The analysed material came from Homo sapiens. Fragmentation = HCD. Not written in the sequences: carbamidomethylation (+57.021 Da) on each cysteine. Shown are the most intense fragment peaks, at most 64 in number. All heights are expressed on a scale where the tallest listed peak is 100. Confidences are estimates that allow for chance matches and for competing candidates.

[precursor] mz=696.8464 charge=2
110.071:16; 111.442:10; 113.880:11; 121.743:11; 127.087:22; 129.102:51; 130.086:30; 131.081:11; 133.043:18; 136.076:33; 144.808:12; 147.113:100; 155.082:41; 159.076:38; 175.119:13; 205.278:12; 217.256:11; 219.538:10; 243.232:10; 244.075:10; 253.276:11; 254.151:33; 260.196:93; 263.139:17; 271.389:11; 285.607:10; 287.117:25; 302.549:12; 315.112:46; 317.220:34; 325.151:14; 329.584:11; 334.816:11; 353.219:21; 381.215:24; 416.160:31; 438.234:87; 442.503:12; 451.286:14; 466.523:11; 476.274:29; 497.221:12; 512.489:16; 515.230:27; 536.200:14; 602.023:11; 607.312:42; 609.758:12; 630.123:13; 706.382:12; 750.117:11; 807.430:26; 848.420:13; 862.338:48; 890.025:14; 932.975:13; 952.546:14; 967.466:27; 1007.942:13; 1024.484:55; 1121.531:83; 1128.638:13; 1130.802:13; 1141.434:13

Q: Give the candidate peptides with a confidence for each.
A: ASIPGCTVMTDLK
Est. probability: 0.99

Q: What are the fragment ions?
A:
* 147.113 = y1
* 260.196 = y2
* 476.274 = y4
* 607.312 = y5
* 706.382 = y6
* 807.430 = y7
* 967.466 = y8
* 1024.484 = y9
* 1121.531 = y10
* 159.076 = b2
* 129.102 = y1-H2O
* 130.086 = y1-NH3
* 254.151 = b3-H2O
* 131.081 = a2
* 315.112 = int(PGC)
* 416.160 = int(PGCT)
* 515.230 = int(PGCTV)
* 133.043 = immonium C(cam)

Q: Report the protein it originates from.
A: D-glutamate cyclase, mitochondrial (DGLUCY, Q7Z3D6), residues 245 to 257.

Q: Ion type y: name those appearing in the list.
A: y1, y2, y4, y5, y6, y7, y8, y9 and y10.